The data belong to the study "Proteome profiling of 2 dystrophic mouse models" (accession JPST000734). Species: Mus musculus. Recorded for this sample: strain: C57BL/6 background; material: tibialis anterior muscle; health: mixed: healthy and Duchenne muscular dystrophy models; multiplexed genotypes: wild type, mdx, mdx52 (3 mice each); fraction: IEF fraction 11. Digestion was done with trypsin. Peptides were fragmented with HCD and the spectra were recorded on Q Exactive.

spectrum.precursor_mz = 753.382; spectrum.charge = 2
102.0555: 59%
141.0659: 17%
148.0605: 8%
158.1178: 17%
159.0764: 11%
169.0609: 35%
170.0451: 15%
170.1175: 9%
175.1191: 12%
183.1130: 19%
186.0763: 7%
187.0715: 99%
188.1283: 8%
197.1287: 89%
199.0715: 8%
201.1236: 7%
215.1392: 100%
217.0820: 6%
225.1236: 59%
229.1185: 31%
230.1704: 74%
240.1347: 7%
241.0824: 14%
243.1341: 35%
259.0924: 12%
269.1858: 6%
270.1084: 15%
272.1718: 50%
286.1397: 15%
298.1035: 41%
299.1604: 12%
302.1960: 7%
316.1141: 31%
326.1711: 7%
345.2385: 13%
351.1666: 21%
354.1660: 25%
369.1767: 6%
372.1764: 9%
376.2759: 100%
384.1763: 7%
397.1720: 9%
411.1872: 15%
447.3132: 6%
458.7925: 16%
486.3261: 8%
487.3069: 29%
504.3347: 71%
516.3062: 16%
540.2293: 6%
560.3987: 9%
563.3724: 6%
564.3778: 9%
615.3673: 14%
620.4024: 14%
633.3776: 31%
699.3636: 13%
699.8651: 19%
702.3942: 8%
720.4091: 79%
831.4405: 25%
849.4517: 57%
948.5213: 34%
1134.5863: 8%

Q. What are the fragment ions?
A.
* 102.06 = a1+
* 159.08 = int(EG-CO)
* 169.06 = int(EG-H2O)
* 187.07 = int(EG)
* 199.07 = int(ES-H2O)
* 201.12 = int(EV-CO)
* 215.14 = a2+
* 217.08 = int(ES)
* 225.12 = b2-H2O+
* 229.12 = int(EV)
* 230.17 = intact tag
* 243.13 = b2+
* 286.14 = int(GEV)
* 298.10 = int(EGE-H2O)
* 316.11 = int(EGE)
* 354.17 = b3-H2O+
* 372.18 = b3+
* 376.28 = y1+
* 411.19 = b4-H2O+
* 486.33 = y2-H2O+
* 487.31 = y2-NH3+
* 504.33 = y2+
* 540.23 = b5-H2O+
* 615.37 = y3-H2O+
* 633.38 = y3+
* 702.39 = y4-H2O+
* 720.41 = y4+
* 831.44 = y5-H2O+
* 849.45 = y5+
* 948.52 = y6+
* 1134.59 = y8+

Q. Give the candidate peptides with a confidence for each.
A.
1. ELEGEVESEQK[TMT6plex] | 0.99

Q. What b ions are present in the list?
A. b2 and b3.